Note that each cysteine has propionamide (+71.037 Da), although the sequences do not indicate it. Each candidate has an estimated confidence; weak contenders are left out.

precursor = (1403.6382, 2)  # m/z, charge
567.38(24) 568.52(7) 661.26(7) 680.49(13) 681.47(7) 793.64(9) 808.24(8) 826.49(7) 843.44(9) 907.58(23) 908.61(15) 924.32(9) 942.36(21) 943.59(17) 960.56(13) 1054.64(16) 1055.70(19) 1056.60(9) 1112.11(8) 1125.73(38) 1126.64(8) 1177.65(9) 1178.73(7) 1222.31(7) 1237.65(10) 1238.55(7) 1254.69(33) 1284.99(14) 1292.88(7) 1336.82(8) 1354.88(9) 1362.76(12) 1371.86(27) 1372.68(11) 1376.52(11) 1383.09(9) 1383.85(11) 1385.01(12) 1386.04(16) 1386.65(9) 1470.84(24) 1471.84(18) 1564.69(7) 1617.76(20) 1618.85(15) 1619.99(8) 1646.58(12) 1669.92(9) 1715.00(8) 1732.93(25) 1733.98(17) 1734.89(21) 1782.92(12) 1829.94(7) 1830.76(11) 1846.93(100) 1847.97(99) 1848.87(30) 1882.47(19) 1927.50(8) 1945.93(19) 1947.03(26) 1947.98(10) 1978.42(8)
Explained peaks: y(5) (567.38), y(6) (680.49), y(7) (793.64), y(8) (907.58), y(9) (1054.64), y(10) (1125.73), y(11) (1254.69), y(12) (1383.85), y(13) (1470.84), y(14) (1617.76), y(15) (1732.93), y(16) (1846.93), y(16)++ (924.32), y(17) (1945.93), b(9) (960.56), y(11)-NH3 (1237.65), y(16)-NH3 (1829.94), b(8)-H2O (843.44), b(9)-H2O (942.36), y(5) isotope (568.52), y(6) isotope (681.47), y(8) isotope (908.61), y(10) isotope (1126.64), y(11)-NH3 isotope (1238.55), y(13) isotope (1471.84), y(14) isotope (1618.85), y(15) isotope (1733.98), y(16) isotope (1847.97), y(17) isotope (1947.03)
Leading candidate: VSNQDDTTVNDM[+15.9949]SEEAFNIIYASVK
Estimated probability: 99%
PTMs: oxidation on M12
Molecular formula: C118H184N30O47S
Calculated monoisotopic mass: 2805.2651 Da
Mass error: -1.2 ppm
Explained intensity: 61%
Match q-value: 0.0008
Precursor neutral mass: 2805.262 Da
Residues the ladder does not order: V1-T8, Y21-K25

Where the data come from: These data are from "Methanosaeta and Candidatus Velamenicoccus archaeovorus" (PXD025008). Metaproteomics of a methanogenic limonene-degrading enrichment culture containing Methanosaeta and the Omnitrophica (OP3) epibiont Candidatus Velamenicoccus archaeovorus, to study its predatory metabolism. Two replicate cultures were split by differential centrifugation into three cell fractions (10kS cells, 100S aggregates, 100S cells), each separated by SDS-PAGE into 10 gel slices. The sample: run type: fraction series; organism: Methanosaeta and Candidatus Velamenicoccus archaeovorus (enrichment culture); material: cells; medium: methanogenic medium with limonene as carbon source; extract: 10 000 S pellet (10kS cells); fraction: gel slice 02. The protease here was trypsin. The peptide ions were fragmented by CID; the mass spectrometer was LTQ Orbitrap Velos. Expect fragment mass errors of up to 0.5 m/z.